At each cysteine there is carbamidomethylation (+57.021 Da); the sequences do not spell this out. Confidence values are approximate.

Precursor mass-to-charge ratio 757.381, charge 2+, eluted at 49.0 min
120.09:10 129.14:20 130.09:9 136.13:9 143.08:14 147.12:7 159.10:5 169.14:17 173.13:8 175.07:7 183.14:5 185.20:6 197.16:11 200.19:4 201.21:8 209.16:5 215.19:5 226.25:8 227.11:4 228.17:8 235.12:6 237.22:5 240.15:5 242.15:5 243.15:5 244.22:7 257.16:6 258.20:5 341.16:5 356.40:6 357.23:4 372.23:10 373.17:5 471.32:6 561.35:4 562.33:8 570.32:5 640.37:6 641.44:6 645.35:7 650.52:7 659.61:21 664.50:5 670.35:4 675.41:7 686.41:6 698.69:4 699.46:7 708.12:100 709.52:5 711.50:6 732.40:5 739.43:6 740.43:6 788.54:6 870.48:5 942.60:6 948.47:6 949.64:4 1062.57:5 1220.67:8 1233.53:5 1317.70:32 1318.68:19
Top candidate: VPPGTNCIISGWGR
Posterior probability: 99%
Calculated monoisotopic mass: 1512.7507 Da; Explained intensity: 46%; Backbone bonds with an ion: 9 of 13; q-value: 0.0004; Taxon: Exaiptasia diaphana; Neutral mass: 1512.747 Da; Stretches of unproven order: G4-T5, S10-G13
Interpreted peaks: 159.10 is Imm-W | 169.14 is a2 | 175.07 is y1 | 197.16 is b2 | 215.19 is y2-NH3 | 562.33 is y5 | 659.61 is y12^2+ | 675.41 is y6 | 708.12 is y13^2+ | 788.54 is y7 | 948.47 is y8 | 949.64 is y8 iso1 | 1062.57 is y9 | 1220.67 is y11 | 1317.70 is y12 | 1318.68 is y12 iso1

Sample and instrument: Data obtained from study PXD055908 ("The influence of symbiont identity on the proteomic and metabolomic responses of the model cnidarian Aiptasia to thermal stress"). This sample is of Exaiptasia diaphana origin. Recorded for this sample: material: host tissue fraction (symbionts removed). For digestion, trypsin was used. Which instrument and fragmentation? Orbitrap Fusion Lumos and HCD. The fragment scans are low resolution (about ±0.5 m/z).